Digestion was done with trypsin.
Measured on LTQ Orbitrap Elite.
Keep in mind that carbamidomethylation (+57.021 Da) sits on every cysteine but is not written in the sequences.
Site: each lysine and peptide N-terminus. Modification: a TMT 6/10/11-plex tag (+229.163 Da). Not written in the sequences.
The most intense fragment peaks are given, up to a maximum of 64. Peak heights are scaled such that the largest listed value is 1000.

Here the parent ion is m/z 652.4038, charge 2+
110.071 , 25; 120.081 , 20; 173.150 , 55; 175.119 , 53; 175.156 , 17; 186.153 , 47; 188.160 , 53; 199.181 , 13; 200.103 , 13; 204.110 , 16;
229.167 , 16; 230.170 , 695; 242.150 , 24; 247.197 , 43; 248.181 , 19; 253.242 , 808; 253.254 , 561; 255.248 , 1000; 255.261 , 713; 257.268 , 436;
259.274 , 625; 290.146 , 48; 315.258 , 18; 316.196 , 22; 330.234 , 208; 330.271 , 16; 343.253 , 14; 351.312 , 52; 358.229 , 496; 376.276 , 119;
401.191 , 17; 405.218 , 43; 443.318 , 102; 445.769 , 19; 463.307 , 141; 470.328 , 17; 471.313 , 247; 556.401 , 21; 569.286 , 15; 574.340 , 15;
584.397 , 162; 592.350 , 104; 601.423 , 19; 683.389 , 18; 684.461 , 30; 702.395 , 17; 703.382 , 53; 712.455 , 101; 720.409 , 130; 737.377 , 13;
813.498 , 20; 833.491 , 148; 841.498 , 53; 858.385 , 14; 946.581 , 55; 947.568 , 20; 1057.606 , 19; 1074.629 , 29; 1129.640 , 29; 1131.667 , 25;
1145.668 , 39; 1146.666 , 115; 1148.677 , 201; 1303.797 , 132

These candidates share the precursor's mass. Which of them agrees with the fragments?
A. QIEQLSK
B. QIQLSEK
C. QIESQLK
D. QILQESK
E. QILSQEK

D; QILQESK.

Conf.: high, 99%
Assignments: 230.170: tag ion, 330.234: a1, 358.229: b1, 376.276: y1, 443.318: a2, 463.307: y2, 471.313: b2, 556.401: a3, 574.340: y3-18, 584.397: b3, 592.350: y3, 684.461: a4, 702.395: y4-18, 703.382: y4-17, 712.455: b4, 720.409: y4, 813.498: a5, 833.491: y5, 841.498: b5, 946.581: y6, 1303.797: precursor